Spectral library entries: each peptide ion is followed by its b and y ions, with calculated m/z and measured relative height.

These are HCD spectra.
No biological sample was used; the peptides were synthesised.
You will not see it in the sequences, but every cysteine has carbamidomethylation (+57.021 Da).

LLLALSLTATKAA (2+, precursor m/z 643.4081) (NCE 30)
161.092   9 y2; 227.175   100 b2; 289.187   11 y3;
340.259   47 b3; 390.235   10 y4; 411.297   31 b4;
461.272   11 y5; 524.381   5 b5; 530.324   5 y11^2;
562.320   18 y6; 611.413   3 b6; 675.404   11 y7;
762.436   38 y8; 875.520   28 y9; 946.557   38 y10;
1059.641   38 y11; 1125.724   3 b11

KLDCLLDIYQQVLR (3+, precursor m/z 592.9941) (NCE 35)
175.119   27 y1; 242.186   2 b2; 288.203   22 y2;
315.668   2 b5^2; 322.198   2 y5^2; 357.213   9 b3;
372.210   3 b6^2; 387.271   31 y3; 403.730   6 y6^2;
429.723   2 b7^2; 515.330   78 y4; 517.244   18 b4;
630.328   47 b5; 643.389   100 y5; 695.855   1 b11^2;
743.412   19 b6; 806.452   76 y6; 858.439   100 b7;
919.536   10 y7; 971.523   42 b8; 1034.563   19 y8;
1134.586   7 b9; 1147.647   2 y9; 1262.645   1 b10

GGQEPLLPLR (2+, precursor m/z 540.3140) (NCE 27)
115.050   5 b2; 175.119   2 y1; 243.109   27 b3;
354.742   14 y6^2; 372.151   23 b4; 385.256   35 y3;
483.293   1 y8^2; 498.340   7 y4; 582.288   2 b6;
611.424   4 y5; 695.372   8 b7; 708.477   100 y6;
837.519   14 y7

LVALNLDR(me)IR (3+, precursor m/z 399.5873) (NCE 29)
175.119   6 y1; 213.160   6 b2; 229.664   11 y3^2;
288.203   1 y2; 400.741   4 y6^2; 457.283   9 y7^2;
458.320   2 y3; 492.801   100 y8^2; 542.335   32 y9^2;
573.347   1 y4